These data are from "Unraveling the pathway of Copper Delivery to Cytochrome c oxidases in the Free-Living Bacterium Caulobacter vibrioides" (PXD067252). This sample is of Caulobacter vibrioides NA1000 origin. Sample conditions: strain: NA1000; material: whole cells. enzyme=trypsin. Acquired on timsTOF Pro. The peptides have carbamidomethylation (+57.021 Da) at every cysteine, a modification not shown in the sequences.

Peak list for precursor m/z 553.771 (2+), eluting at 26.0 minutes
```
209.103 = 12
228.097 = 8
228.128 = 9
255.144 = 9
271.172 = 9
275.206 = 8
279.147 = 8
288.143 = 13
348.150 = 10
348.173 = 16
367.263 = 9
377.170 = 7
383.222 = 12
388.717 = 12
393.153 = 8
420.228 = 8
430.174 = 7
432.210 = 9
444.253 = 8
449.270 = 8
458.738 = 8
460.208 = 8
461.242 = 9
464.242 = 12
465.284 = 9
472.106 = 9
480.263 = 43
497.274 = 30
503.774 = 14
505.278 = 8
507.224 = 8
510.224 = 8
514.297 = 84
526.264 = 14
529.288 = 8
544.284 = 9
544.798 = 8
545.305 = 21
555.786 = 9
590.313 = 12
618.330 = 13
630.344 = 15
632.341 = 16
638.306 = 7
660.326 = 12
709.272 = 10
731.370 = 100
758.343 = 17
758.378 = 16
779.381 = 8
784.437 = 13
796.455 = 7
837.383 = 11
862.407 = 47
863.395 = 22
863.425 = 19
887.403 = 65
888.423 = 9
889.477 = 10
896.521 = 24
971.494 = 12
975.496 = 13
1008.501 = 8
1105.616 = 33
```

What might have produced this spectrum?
{"MLMADTTAPR": "99%"}

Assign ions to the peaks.
444.253 [y4], 545.305 [y5], 660.326 [y6], 731.370 [y7], 862.407 [y8], 975.496 [y9], 255.144 [y2-17], 348.173 [a3]